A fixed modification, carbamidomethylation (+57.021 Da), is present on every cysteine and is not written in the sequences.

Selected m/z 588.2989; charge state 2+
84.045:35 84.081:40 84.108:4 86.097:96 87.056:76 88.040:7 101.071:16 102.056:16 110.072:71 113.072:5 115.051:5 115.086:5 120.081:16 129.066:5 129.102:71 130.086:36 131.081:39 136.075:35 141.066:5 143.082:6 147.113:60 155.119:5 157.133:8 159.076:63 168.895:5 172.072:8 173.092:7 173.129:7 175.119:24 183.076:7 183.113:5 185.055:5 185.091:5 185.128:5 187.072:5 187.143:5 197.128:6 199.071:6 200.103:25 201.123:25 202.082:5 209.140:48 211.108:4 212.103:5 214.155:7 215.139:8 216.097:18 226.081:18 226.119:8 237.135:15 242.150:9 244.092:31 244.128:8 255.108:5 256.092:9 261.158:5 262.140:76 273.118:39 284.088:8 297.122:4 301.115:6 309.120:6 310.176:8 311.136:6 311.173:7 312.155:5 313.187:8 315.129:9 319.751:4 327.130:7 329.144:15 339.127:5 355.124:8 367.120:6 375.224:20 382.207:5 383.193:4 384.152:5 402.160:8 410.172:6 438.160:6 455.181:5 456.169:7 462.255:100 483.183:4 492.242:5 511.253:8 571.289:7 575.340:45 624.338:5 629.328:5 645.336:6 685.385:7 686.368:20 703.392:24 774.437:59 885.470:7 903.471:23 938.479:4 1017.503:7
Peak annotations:
  84.045 Imm-E-18
  84.081 Imm-K-17
  86.097 Imm-L/I
  87.056 Imm-N
  88.040 Imm-D
  101.071 Imm-Q
  102.056 Imm-E
  129.102 y1-18
  130.086 y1-17
  131.081 a2
  141.066 b2-18
  147.113 y1
  159.076 b2
  172.072 internal-GN
  173.129 internal-IS-28
  183.113 internal-IS-18
  200.103 internal-AQ
  201.123 internal-IS
  214.155 internal-QI-28
  216.097 internal-NE-28
  226.081 internal-NE-18
  242.150 internal-QI
  244.092 internal-NE
  244.128 y2-18
  255.108 b3-18
  256.092 b3-17
  262.140 y2
  273.118 b3
  297.122 internal-NEA-18
  301.115 internal-GNE
  311.136 internal-EAQ-18
  313.187 internal-AQI
  315.129 internal-NEA
  329.144 internal-EAQ
  375.224 y3
  384.152 b4-18
  402.160 b4
  455.181 b5-18
  456.169 b5-17
  462.255 y4
  575.340 y5
  685.385 y6-18
  686.368 y6-17
  703.392 y6
  774.437 y7
  885.470 y8-18
  903.471 y8
Call: TGNEAQISIDK
Match probability: 0.99
Formula: C48H82N14O20
Matched intensity: 72%
Precursor neutral mass: 1174.583 Da

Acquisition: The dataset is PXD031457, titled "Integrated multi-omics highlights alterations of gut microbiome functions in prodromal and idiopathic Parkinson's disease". Experimental condition: organism: human gut metagenome; material: feces. Enzymatic digestion was performed using trypsin. The instrument was Q Exactive HF.